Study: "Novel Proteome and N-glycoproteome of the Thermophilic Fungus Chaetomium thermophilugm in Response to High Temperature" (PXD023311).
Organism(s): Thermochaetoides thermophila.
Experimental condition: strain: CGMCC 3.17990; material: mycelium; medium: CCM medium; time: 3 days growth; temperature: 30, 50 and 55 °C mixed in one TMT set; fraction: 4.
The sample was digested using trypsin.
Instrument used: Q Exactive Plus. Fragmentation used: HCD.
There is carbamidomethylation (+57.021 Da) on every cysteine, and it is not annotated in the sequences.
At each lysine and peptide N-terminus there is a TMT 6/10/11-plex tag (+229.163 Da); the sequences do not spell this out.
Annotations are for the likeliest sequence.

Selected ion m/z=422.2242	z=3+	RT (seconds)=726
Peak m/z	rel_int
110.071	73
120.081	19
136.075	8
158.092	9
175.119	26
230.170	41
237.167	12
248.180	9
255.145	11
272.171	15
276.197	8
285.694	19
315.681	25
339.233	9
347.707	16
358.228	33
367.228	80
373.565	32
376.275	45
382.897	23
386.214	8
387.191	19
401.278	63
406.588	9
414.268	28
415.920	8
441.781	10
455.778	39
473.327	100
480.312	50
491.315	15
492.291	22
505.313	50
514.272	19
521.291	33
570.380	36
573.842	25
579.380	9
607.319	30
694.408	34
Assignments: 175.119 y1 +R | 492.291 y4 +FVA | 607.319 y5 +N(+0.98) | 358.228 b1 +Q | 521.291 b2 +Y | 387.191 b4(2+) +HN(+0.98) | 158.092 y1-NH3 | 110.071 imm(H) | 120.081 imm(F) | 136.075 imm(Y) | 230.170 whole tag
Ranked matches:
  QYHN(+0.98)FVAR, probability 0.99
PTMs: deamidation on N4
Formula: C55[13C]4H86N15[15N]O15
Calculated monoisotopic mass: 1263.6563 Da
Cleavages seen: 5 of 7
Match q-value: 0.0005
Protein match: Putative glycolipid transporter protein (CTHT_0030870, G0S465)
Species: Chaetomium thermophilum
Measured neutral mass: 1263.651 Da
Order taken from the database: F5-A7